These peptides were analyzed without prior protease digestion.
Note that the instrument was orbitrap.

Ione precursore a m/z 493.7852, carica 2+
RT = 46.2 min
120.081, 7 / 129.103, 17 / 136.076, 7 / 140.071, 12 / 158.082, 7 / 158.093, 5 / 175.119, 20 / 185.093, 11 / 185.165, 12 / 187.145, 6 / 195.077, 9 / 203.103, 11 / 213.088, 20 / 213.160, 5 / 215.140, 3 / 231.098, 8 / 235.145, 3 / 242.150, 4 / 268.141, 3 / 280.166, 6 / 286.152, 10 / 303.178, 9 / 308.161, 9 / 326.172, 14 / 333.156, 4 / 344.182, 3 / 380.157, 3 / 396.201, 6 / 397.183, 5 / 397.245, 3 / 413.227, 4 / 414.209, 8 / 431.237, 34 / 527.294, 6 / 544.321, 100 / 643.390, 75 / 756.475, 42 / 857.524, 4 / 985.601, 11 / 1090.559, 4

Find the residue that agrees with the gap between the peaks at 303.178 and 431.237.
The spacing comes out at 128.059. That corresponds to glutamine (Q), residue mass 128.059.

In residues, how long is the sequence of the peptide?
Residue count: 8.

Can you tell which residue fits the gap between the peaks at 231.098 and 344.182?
Gap 113.084: leucine or isoleucine (L/I), residue mass 113.084.

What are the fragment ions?
175.119 = y1 +R | 303.178 = y2 +Q | 431.237 = y3 +Q | 544.321 = y4 +I | 643.390 = y5 +V | 756.475 = y6 +L | 857.524 = y7 +T | 231.098 = b2 +ET | 344.182 = b3 +L | 158.093 = y1-NH3 | 286.152 = y2-NH3 | 413.227 = y3-H2O | 414.209 = y3-NH3 | 527.294 = y4-NH3 | 213.088 = b2-H2O | 326.172 = b3-H2O | 203.103 = a2 | 185.165 = internal LV-CO | 187.145 = internal TL-CO | 213.160 = internal LV | 215.140 = internal TL | 242.150 = internal IQ

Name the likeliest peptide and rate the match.
1. ETLVIQQR: 99%

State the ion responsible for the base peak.
m/z 544.321 is identified as y4, representing the last 4 residues (IQQR), charge 1+.

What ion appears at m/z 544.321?
The peak at m/z 544.321 is y4: the last 4 residues (IQQR), charge 1+.

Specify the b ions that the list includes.
b2 and b3.